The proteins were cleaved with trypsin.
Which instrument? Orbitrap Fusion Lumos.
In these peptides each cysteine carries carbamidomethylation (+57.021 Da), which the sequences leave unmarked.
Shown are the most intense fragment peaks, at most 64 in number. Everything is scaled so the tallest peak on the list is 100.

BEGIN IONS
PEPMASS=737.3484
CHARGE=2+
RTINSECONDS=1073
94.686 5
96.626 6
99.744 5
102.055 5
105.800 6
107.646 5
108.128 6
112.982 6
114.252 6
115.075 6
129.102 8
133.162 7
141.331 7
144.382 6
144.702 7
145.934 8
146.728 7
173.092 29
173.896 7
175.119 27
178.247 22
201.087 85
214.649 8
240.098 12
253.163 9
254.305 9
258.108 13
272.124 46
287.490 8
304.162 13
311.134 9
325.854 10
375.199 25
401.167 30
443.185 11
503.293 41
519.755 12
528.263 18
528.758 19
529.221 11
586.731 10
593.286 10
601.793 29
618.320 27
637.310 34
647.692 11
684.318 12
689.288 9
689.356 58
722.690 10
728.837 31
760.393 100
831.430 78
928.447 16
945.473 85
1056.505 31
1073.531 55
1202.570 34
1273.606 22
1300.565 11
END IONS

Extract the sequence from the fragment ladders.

Converting the precursor at m/z 737.3484 (2+) to neutral mass gives 1472.682 Da.

The y series goes from the C-terminus, and its starting value is water plus a proton (19.018):
y1 175.119: +156.101 = R
y2 304.162: +129.043 = E
y3 375.199: +71.037 = A
y4 503.293: +128.094 = K
y5 618.320: +115.027 = D
y6 689.356: +71.036 = A
y7 760.393: +71.037 = A
y8 831.430: +71.037 = A
y9 945.473: +114.043 = N
y10 1073.531: +128.058 = Q
y11 1202.570: +129.039 = E
y12 1273.606: +71.036 = A
Mass difference, last y ion to MH+: 200.08 = a gap that could be A + E

The b series goes from the N-terminus, and its starting value is a proton (1.007):
b2 201.087: +200.080 = a gap that could be A + E
b3 272.124: +71.037 = A
b4 401.167: +129.043 = E
b5 529.221: +128.054 = Q

That gives <gap 200.080>AEQNAAADKAER; these steps do not settle the rest.

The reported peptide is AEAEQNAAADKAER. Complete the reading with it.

200.080 = AE (calculated 200.080)
Whole peptide: calculated 1472.686 Da, measured 1472.682.

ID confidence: firm
Assigned peaks: y(1) at 175.119 | y(2) at 304.162 | y(3) at 375.199 | y(4) at 503.293 | y(5) at 618.320 | y(6) at 689.356 | y(7) at 760.393 | y(8) at 831.430 | y(9) at 945.473 | y(10) at 1073.531 | y(11) at 1202.570 | y(11)++ at 601.793 | y(12) at 1273.606 | y(12)++ at 637.310 | b(2) at 201.087 | b(3) at 272.124 | b(4) at 401.167 | b(5) at 529.221 | y(9)-NH3 at 928.447 | y(10)-NH3 at 1056.505 | y(10)-H2O++ at 528.263 | y(10)-NH3++ at 528.758 | a(2) at 173.092 | p-NH3++ at 728.837 | internal EQ-H2O at 240.098 | internal EQ at 258.108 | internal AEQN at 443.185 | imm E at 102.055